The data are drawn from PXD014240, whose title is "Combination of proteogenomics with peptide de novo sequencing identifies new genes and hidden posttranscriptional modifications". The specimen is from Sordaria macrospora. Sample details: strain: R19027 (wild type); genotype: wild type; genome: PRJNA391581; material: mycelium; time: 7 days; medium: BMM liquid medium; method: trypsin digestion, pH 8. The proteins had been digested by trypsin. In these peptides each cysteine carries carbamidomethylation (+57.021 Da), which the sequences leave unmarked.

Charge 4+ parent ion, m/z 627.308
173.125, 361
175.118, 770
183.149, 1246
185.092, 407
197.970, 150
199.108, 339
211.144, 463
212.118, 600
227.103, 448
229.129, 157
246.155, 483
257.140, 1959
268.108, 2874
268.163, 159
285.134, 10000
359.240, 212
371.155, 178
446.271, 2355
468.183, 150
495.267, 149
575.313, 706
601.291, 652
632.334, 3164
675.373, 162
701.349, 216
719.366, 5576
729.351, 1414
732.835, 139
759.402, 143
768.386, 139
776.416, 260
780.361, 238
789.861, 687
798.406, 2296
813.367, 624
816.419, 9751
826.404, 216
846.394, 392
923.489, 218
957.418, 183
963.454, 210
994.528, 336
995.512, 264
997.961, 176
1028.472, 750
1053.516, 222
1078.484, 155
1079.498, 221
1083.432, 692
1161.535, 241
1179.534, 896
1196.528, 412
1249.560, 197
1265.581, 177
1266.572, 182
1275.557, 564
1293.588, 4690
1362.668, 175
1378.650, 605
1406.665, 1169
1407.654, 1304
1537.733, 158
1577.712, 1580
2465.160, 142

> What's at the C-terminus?
Arginine, symbol R.

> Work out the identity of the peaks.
{"y(1) +R": 175.118, "y(2) +A": 246.155, "y(3) +L": 359.240, "y(4) +S": 446.271, "y(5) +E": 575.313, "y(6) +G": 632.334, "y(7) +S": 719.366, "y(8) +P": 816.419, "b(2) +FH": 285.134, "b(4) +PI": 495.267, "b(14)": 1577.712, "y(2)-NH3": 229.129, "y(7)-H2O": 701.349, "y(8)-H2O": 798.406, "y(19)-NH3 2+": 997.961, "a(2)": 257.140, "int. PI-CO": 183.149, "int. PS": 185.092, "int. PI": 211.144, "int. PIG": 268.163, "int. PSGE": 371.155, "int. HDTN": 468.183}

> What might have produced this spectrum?
FHPIGGSWVEHDTNLPSGESLAR
Chance of being right: 99%

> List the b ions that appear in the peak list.
b2, b4 and b14.

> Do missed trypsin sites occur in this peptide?
None.

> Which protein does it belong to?
Alpha-mannosidase (SMACR_00353, A0A8S8ZHH8), residues 359 to 381.